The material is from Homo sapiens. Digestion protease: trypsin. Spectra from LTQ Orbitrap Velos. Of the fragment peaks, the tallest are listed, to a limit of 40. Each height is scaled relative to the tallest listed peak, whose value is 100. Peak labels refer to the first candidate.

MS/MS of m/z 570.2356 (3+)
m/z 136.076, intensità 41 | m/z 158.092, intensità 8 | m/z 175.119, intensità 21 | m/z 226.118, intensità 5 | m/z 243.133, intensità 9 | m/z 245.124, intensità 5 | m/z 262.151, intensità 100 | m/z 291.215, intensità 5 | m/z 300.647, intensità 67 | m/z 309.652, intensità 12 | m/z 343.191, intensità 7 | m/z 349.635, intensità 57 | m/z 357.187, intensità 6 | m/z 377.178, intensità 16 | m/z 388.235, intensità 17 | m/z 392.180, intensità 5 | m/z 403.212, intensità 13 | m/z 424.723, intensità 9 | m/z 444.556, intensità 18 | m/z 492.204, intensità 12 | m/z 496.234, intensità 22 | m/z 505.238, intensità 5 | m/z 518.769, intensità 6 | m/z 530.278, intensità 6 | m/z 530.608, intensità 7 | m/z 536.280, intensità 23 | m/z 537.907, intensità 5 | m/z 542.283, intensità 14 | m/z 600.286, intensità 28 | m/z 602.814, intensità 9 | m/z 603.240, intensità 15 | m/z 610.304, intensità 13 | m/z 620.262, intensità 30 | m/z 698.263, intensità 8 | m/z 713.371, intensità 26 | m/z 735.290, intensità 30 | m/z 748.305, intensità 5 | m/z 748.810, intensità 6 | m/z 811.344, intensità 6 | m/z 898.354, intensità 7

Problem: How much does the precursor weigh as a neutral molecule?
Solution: It is 1707.685 Da, since (m/z − 1.00728) × 3 gives that value.

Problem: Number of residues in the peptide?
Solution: The peptide has 12 residues.

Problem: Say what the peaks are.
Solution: 175.119 is y1 +R, 262.151 is y2 +S, 377.178 is y3 +D, 492.204 is y4 +D, 620.262 is y5 +Q, 735.290 is y6 +D, 898.354 is y7 +Y, 698.263 is b4, 349.635 is b4++, 811.344 is b5 +L, 158.092 is y1-NH3, 245.124 is y2-NH3, 603.240 is y5-NH3, 243.133 is b3-H3PO4++, 600.286 is b4-H3PO4, 300.647 is b4-H3PO4++, 713.371 is b5-H3PO4, 357.187 is b5-H3PO4++, 496.234 is b7-H3PO4++, 392.180 is int DLY, 136.076 is Imm-Y

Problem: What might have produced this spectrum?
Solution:
1) [iTRAQ4plex]-S[Phospho]RDDLYDQDDSR 0.99